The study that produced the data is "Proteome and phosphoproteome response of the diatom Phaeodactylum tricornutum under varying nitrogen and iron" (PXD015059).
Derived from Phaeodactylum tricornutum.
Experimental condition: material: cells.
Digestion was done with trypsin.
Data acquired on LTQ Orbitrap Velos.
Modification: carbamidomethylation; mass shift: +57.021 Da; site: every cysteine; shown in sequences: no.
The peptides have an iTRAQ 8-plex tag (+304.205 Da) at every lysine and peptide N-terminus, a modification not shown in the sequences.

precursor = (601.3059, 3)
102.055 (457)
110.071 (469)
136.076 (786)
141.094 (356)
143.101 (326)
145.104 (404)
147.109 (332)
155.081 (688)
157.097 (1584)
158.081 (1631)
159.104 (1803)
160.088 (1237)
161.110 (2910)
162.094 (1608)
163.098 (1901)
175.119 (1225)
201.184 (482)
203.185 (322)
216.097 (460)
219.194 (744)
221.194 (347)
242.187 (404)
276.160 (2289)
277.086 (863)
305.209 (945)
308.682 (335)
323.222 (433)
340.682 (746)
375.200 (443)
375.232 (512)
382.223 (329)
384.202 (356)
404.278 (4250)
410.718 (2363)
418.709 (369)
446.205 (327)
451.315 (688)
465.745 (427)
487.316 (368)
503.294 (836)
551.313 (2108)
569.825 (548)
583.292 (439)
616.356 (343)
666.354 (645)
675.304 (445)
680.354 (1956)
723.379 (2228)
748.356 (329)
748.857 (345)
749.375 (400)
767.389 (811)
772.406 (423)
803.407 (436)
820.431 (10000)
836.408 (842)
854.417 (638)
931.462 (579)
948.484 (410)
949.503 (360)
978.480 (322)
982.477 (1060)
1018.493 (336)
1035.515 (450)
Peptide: VM(ox)ESSQPGYQSLR
Probability correct: 0.99
Other contenders: none close
PTMs: oxidation on M2
Calculated monoisotopic mass: 1800.8983 Da
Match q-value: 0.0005
From protein: ABC transporter domain-containing protein (PHATRDRAFT_50537, B7GEF1)
Residues: 266-278
Species: Phaeodactylum tricornutum
Measured neutral mass: 1800.896 Da
Residues whose order the peaks leave open: S11-L12
Peaks accounted for: {"102.055": "immonium E", "136.076": "immonium Y", "155.081": "internal PG", "175.119": "y1", "216.097": "internal SQ", "277.086": "internal M(ox)E", "305.209": "intact tag", "375.232": "y3", "404.278": "b1", "410.718": "y7 2+", "465.745": "y8-H2O 2+", "487.316": "b2-CH4SO", "503.294": "y4", "551.313": "b2", "616.356": "b3-CH4SO", "666.354": "y5", "680.354": "b3", "723.379": "y6", "749.375": "b4-H2O", "767.389": "b4", "803.407": "y7-NH3", "820.431": "y7", "836.408": "b5-H2O", "854.417": "b5", "931.462": "y8-NH3", "948.484": "y8", "982.477": "b6", "1018.493": "y9-NH3", "1035.515": "y9"}